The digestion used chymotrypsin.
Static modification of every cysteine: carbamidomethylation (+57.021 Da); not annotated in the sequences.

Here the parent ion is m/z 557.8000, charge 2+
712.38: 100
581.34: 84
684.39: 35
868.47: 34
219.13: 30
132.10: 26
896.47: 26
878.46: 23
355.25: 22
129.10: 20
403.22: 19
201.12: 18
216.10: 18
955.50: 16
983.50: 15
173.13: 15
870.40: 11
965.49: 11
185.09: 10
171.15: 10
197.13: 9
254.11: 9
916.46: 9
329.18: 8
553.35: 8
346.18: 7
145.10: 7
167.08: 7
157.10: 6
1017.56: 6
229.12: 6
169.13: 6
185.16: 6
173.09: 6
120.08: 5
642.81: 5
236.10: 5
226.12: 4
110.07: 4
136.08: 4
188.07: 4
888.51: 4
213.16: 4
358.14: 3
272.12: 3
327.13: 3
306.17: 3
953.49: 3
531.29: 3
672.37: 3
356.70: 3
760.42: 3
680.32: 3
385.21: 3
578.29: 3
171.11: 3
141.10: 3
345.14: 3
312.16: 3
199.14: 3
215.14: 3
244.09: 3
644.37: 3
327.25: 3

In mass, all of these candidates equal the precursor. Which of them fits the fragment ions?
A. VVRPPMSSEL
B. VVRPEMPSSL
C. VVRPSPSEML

B
Matches among the b and y ions: 5 for A, 12 for B and 5 for C.

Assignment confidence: 99%
Peaks accounted for:
132.10  y1+
157.10  int PS-CO
167.08  int PS-H2O
171.15  a2+
185.09  int PS
199.14  b2+
201.12  y2-H2O+
219.13  y2+
254.11  int PSS-H2O
272.12  int PSS
306.17  y3+
327.25  a3+
355.25  b3+
356.70  b6++
358.14  int PEM
385.21  y4-H2O+
403.22  y4+
553.35  a5+
581.34  b5+
684.39  a6+
712.38  b6+
868.47  a8+
878.46  b8-H2O+
896.47  b8+
916.46  y8+
955.50  a9+
965.49  b9-H2O+
983.50  b9+